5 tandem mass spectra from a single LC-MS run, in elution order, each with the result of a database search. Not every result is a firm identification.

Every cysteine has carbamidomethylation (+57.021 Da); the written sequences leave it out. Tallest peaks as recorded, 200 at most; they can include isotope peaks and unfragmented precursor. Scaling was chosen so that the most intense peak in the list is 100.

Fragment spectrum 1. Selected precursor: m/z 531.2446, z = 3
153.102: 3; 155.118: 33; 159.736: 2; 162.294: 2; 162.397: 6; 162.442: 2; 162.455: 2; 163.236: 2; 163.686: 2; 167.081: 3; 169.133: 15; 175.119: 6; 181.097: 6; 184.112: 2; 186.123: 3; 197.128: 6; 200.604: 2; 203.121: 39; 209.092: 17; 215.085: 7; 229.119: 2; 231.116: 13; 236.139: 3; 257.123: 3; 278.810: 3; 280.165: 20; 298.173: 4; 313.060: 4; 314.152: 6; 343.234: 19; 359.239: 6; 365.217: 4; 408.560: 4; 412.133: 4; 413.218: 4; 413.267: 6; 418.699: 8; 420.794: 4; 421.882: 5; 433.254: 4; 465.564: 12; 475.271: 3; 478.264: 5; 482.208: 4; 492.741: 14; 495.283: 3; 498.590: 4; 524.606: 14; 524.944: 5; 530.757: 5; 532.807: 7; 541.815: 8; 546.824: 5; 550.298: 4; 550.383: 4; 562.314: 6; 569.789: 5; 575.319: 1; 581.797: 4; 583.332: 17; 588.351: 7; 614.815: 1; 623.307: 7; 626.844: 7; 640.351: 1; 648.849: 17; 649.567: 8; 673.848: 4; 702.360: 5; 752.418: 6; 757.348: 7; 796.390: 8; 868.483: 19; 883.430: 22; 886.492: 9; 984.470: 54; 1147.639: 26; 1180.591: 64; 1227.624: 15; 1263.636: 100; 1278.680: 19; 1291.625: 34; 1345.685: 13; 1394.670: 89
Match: VMT[+79.9663]PVTSGKTS[+79.9663]PVK
How sure: 0.85
Runners-up: VMT[+79.9663]PVTSGKT[+79.9663]SPVK 0.15
The site of the modification is ambiguous.
Modified residues: phosphorylation on T3 and phosphorylation on S11 | Cleavages seen: 6 of 13
Matched peaks for the first candidate: 169.133 = PV-CO internal, 186.123 = GK internal, 197.128 = PV internal, 203.121 = a2, 231.116 = b2, 280.165 = PVT-H2O internal, 298.173 = PVT internal, 313.060 = MT[+79.9663] internal, 314.152 = b3-H3PO4, 343.234 = y3, 412.133 = b3, 492.741 = y9²⁺, 498.590 = prec-H3PO4³⁺, 541.815 = y11-H3PO4²⁺, 581.797 = y11-H2O²⁺, 796.390 = y7, 883.430 = y8, 886.492 = y9-H3PO4, 984.470 = y9, 1180.591 = y11, 1263.636 = y12-H3PO4, 1394.670 = y13-H3PO4

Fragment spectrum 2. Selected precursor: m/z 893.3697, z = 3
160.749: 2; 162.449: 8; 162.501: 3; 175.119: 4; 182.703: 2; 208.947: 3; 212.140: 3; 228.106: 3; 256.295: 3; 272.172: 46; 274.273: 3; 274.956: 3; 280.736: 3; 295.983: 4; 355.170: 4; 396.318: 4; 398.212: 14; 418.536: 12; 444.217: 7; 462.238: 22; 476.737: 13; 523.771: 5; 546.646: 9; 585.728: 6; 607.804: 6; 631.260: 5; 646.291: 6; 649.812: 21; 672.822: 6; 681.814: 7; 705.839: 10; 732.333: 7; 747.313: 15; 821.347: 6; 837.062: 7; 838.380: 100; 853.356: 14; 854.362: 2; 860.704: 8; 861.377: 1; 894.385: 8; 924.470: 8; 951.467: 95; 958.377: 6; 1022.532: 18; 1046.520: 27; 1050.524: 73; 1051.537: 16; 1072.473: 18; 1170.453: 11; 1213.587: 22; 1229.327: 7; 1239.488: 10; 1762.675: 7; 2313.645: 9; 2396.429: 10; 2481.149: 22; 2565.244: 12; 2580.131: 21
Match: ARTDHGAEIVYQS[+79.9663]PDISM[+15.9949]DGS[+79.9663]PR
How sure: 0.99
Runners-up: none
Modified residues: phosphorylation on S13, oxidation on M18 and phosphorylation on S21 | Cleavages seen: 10 of 22
Matched peaks: 175.119 = y1, 272.172 = y2, 355.170 = b7²⁺, 398.212 = y4-H3PO4, 444.217 = b4, 585.728 = y10²⁺, 705.839 = b13-H3PO4²⁺, 747.313 = y7-H3PO4, 821.347 = b8-NH3, 838.380 = b8, 860.704 = prec-H3PO4³⁺, 951.467 = b9, 958.377 = y8, 1022.532 = a10, 1050.524 = b10, 1051.537 = b10 M+1, 1072.473 = y10-H3PO4, 1170.453 = y10, 1213.587 = b11, 1239.488 = y11-H3PO4

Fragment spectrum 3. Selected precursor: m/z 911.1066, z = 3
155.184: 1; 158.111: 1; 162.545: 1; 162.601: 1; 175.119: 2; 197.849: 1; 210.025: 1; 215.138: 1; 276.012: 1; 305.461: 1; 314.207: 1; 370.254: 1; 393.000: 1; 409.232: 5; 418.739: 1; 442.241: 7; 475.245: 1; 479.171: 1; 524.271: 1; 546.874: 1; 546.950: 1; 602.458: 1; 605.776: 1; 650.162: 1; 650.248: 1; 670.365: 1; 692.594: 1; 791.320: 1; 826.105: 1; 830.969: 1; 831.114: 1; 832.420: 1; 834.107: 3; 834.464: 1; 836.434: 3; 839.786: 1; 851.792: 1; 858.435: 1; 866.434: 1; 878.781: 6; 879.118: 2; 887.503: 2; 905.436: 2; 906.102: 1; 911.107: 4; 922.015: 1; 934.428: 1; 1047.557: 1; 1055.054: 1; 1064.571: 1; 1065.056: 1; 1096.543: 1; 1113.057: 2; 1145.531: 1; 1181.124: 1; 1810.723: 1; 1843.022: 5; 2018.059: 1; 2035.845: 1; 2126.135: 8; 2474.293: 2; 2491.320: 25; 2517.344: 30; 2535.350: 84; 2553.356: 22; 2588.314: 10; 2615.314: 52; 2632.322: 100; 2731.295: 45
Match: ARVDHGAEIVIETLRLS[+79.9663]GGTS[+79.9663]PHR
How sure: 0.80
Runners-up: ARVDHGAEIVIETLRLS[+79.9663]GGT[+79.9663]SPHR 0.05
The site of the modification is ambiguous.
Protein match: Microtubule-associated protein (LOC113108378, A0A6P6Q501)
Matched peaks for the first candidate: 175.119 = y1, 409.232 = y3, 442.241 = b4, 475.245 = b9²⁺, 791.320 = y7, 830.969 = b15²⁺, 887.503 = b16²⁺, 905.436 = prec-NH3³⁺, 911.107 = prec³⁺, 922.015 = b17-H3PO4²⁺, 1096.543 = y20-H3PO4²⁺, 1113.057 = b21-H3PO4²⁺, 1145.531 = y20²⁺, 1843.022 = b17-H3PO4, 2731.295 = prec

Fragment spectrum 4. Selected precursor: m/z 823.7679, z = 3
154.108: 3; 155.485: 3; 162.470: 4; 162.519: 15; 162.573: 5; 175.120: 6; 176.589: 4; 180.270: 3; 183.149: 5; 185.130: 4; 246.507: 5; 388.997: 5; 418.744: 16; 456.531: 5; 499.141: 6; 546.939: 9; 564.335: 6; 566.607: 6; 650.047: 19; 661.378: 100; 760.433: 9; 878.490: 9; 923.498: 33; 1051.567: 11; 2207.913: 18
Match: QLLKTESLPLS[+79.9663]QQYVPFGGKR
How sure: 0.40
Runners-up: QLLKTES[+79.9663]LPLSQQYVPFGGKR 0.35; QLLKT[+79.9663]ESLPLSQQYVPFGGKR 0.15
The site of the modification is ambiguous.
Matched peaks for the first candidate: 175.120 = y1, 564.335 = y5, 661.378 = y6, 760.433 = y7, 923.498 = y8, 1051.567 = y9

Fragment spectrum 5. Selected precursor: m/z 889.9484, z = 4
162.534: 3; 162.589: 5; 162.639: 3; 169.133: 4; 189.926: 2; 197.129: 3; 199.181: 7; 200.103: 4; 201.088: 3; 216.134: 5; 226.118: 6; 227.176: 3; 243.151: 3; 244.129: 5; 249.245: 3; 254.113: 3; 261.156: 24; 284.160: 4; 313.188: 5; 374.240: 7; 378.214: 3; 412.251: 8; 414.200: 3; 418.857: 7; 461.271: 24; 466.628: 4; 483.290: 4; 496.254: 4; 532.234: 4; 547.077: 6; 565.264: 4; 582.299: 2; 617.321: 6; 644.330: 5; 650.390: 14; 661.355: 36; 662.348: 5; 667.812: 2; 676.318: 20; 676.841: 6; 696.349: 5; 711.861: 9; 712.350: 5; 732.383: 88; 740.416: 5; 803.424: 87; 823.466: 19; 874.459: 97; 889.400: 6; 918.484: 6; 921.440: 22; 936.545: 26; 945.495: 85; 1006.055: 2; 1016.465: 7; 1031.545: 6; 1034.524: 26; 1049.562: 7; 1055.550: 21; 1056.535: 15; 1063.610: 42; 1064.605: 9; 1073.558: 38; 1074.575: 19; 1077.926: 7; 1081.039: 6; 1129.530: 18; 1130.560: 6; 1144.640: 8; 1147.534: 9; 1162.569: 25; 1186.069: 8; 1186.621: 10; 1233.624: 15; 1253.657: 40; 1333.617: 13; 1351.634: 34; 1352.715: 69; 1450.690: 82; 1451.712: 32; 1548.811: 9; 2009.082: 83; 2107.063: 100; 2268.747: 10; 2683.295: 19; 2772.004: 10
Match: ILS[+79.9663]DVTHSTIFGVPVS[+79.9663]KSTQLLQAAAAEASLNK
How sure: 0.20
Runners-up: ILS[+79.9663]DVTHSTIFGVPVSKS[+79.9663]TQLLQAAAAEASLNK 0.20; ILSDVTHS[+79.9663]TIFGVPVS[+79.9663]KSTQLLQAAAAEASLNK 0.10; ILSDVTHS[+79.9663]TIFGVPVSKS[+79.9663]TQLLQAAAAEASLNK 0.10
The site of the modification is ambiguous.
Matched peaks for the first candidate: 169.133 = VP-CO internal, 197.129 = VP internal, 199.181 = a2, 200.103 = QA internal, 201.088 = AE internal, 216.134 = KS internal, 227.176 = b2, 244.129 = y2-NH3, 261.156 = y2, 313.188 = LQA internal, 374.240 = y3, 461.271 = y4, 483.290 = QLLQ internal, 565.264 = b10-H2O²⁺, 644.330 = y6-NH3, 661.355 = y6, 676.318 = b12²⁺, 732.383 = y7, 803.424 = y8, 874.459 = y9, 945.495 = y10, 1049.562 = b10-H3PO4, 1055.550 = y11-H2O, 1056.535 = y11-NH3, 1073.558 = y11, 1129.530 = b20²⁺, 1147.534 = b10, 1186.069 = b21²⁺, 1186.621 = y12, 1233.624 = b22-H2O²⁺, 1253.657 = b12-H3PO4, 1333.617 = b12-H2O, 1351.634 = b12, 1352.715 = b13-H3PO4, 1450.690 = b13, 2009.082 = y20-H3PO4, 2107.063 = y20, 2683.295 = b24

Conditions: Biological source: Carassius carassius. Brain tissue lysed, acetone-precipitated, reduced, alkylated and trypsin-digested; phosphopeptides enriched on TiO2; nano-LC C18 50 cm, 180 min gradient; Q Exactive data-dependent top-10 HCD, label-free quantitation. Sample details: material: brain; extract: phosphopeptides (TiO2 enrichment). The proteins underwent trypsin digestion. Mass spectrometer used: Q Exactive.